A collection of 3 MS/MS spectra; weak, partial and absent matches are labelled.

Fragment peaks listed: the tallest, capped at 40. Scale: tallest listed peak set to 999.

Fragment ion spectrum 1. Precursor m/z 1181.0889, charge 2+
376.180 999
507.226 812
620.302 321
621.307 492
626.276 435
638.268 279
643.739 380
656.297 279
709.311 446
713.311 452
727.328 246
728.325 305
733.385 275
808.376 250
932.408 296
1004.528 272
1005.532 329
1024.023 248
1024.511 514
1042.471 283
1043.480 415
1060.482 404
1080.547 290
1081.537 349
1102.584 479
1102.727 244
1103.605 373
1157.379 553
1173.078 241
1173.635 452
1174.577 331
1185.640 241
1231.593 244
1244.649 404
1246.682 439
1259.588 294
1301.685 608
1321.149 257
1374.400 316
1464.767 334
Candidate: SINPDEAVAYGAAVQAAILMGD[Carbamidomethyl]K
Assignment confidence: 60%
Other candidates: SINPDEAVAYGAAVQAAILM[Carbamidomethyl]GDK 10%
The peaks do not settle the modification site.
Ion assignments, assuming the first: 376.180: y3; 507.226: y4; 620.302: y5; 638.268: b6-H2O; 656.297: b6; 709.311: b7-H2O; 727.328: b7; 733.385: y6; 808.376: b8-H2O; 1024.023: y20++; 1042.471: b10-H2O; 1043.480: b10-NH3; 1060.482: b10; 1102.584: y10; 1173.635: y11; 1231.593: a13; 1244.649: y12; 1259.588: b13; 1301.685: y13; 1464.767: y14

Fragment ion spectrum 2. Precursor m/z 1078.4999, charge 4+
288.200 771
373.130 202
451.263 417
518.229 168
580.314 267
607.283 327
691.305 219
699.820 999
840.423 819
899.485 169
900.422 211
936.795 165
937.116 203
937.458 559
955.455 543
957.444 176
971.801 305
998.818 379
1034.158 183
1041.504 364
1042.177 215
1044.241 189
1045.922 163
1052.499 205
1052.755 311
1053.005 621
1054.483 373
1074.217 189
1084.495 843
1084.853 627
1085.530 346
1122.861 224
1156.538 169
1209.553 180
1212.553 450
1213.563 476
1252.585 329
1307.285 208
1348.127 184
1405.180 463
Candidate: not identified

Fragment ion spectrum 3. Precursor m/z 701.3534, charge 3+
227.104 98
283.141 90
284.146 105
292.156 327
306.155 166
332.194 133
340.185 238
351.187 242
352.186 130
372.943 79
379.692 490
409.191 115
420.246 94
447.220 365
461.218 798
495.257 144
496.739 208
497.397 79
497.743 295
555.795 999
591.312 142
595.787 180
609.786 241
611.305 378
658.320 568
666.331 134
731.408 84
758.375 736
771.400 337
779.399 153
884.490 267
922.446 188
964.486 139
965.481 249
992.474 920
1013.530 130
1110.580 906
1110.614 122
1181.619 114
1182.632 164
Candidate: [Carbamidomethyl]-RHPYFYAPELLYYANK
Assignment confidence: 70%
Ion assignments: 227.104: int(PE); 306.155: b4++; 332.194: y3; 340.185: int(PEL); 351.187: b2; 379.692: b5++; 420.246: a3; 461.218: b6++; 495.257: y4; 496.739: b7++; 555.795: y9++; 591.312: y10++; 609.786: b9++; 611.305: b4; 658.320: y5; 666.331: b10++; 758.375: b5; 771.400: y6; 779.399: int(PELLYY); 884.490: y7; 992.474: b7; 1013.530: y8; 1110.580: y9; 1181.619: y10; 1182.632: y10 13C

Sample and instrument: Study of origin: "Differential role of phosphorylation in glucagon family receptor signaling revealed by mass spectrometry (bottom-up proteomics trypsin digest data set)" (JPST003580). The sample was taken from Homo sapiens. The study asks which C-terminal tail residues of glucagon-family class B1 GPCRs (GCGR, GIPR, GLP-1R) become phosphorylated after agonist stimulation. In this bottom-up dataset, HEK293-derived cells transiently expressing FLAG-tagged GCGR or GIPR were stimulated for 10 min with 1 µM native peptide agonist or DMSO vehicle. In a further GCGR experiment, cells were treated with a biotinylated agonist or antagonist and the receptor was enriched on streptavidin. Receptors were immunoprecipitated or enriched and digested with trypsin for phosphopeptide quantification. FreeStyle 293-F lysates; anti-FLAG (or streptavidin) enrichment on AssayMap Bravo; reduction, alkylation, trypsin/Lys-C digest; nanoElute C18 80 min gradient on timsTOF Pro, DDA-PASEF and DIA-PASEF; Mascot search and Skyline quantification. Sample conditions: strain: FreeStyle 293-F; material: cells; treatment: GIP (1-42); dose: 1 µM; time: 10 min. Proteins were cut into peptides with trypsin.